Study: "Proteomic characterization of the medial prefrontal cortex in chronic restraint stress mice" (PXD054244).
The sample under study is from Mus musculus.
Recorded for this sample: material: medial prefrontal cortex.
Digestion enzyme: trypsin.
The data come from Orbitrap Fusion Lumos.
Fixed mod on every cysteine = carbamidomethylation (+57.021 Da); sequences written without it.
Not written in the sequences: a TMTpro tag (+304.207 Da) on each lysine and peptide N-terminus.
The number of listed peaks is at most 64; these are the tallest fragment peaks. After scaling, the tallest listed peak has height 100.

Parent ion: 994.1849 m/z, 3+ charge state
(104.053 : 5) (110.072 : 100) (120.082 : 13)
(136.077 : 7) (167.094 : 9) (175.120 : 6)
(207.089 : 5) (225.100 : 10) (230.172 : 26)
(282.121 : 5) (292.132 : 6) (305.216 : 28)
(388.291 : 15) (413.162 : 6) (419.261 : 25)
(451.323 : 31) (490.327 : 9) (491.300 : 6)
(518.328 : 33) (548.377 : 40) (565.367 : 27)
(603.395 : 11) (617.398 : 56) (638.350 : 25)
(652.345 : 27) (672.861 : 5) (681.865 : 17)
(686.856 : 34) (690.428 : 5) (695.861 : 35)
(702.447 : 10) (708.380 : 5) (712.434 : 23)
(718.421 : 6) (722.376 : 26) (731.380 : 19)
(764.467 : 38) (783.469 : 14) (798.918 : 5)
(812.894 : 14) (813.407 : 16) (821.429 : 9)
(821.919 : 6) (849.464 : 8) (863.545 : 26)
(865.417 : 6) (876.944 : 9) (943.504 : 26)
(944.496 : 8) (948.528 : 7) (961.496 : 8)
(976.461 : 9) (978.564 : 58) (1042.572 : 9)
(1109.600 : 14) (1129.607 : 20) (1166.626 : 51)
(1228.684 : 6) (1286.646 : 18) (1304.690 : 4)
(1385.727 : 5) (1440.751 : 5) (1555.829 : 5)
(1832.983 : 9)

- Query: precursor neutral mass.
  By the relation M = (m/z − 1.00728) × 3, M is 2979.533 Da.

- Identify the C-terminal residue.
  That is lysine (K).

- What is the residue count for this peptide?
  Residues: 21.

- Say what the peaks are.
  104.053 -> immonium M, 110.072 -> immonium H, 120.082 -> immonium F, 136.077 -> immonium Y, 207.089 -> internal HS-H2O, 225.100 -> internal HS, 282.121 -> internal GHS, 292.132 -> internal YQ, 305.216 -> whole tag, 413.162 -> internal MGHS, 419.261 -> b1, 451.323 -> y1, 518.328 -> b2, 565.367 -> y2, 617.398 -> b3, 652.345 -> b9++, 686.856 -> b10-H2O++, 695.861 -> b10++, 712.434 -> y3, 722.376 -> b11-H2O++, 731.380 -> b11++, 764.467 -> b4, 783.469 -> y4, 863.545 -> b5, 876.944 -> b13++, 943.504 -> y5, 978.564 -> b6, 1042.572 -> y6, 1109.600 -> b7, 1129.607 -> y7, 1166.626 -> b8, 1228.684 -> y8, 1286.646 -> b9-NH3

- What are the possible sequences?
  NVVFVDMGHSAYQVSVCAFNK
Estimated confidence: high, 99%